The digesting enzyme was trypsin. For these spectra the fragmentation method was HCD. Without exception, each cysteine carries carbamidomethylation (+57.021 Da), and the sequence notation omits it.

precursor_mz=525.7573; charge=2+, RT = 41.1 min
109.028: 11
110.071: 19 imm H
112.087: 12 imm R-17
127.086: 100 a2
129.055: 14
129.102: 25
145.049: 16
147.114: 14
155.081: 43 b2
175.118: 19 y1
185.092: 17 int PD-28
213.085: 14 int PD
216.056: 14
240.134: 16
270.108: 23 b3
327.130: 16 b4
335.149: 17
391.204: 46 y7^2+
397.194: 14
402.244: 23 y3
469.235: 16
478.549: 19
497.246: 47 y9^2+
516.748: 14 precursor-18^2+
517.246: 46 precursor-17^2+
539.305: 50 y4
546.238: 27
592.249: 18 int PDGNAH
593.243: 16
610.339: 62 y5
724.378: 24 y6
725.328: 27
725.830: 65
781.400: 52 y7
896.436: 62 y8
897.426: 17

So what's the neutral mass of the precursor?
1049.500 Da, found by subtracting 1.00728 from the m/z and multiplying the difference by 2.

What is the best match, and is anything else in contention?
GPDGNAHNLR, 0.99

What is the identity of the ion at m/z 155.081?
The signal at m/z 155.081 is annotated b2: the first 2 residues (GP), charge 1+.